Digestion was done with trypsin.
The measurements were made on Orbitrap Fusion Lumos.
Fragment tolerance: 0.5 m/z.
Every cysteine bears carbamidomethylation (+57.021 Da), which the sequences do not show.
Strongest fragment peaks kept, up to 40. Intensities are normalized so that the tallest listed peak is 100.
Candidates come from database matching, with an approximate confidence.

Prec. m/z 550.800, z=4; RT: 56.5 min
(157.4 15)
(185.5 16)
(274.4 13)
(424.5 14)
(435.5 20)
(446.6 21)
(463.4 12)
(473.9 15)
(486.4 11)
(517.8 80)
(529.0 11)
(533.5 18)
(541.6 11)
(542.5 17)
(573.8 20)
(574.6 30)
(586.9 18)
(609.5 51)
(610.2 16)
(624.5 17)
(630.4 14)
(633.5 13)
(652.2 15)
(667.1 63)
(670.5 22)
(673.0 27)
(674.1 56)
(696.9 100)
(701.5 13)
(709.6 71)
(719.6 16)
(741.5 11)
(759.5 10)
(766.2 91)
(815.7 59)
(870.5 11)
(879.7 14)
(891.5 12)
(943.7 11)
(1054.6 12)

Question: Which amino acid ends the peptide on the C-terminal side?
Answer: Arginine, i.e. R.

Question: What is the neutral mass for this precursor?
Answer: 2199.171 Da [(m/z − 1.00728) × 4].

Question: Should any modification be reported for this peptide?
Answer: No, none.

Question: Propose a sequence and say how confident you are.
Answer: LAEEKVLAEAISVGARCEVR (prob. 99%)

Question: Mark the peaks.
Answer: {"a2 or y1-H2O": 157.4, "b2": 185.5, "y2": 274.4, "y7^2": 424.5, "y9^2": 517.8, "y16^3": 586.9, "y11^2": 609.5, "b6": 670.5, "y18^3": 673.0, "y12^2": 674.1, "y13^2": 709.6, "y5": 719.6, "b15^2": 741.5, "y14^2": 766.2, "y15^2": 815.7, "y16^2": 879.7}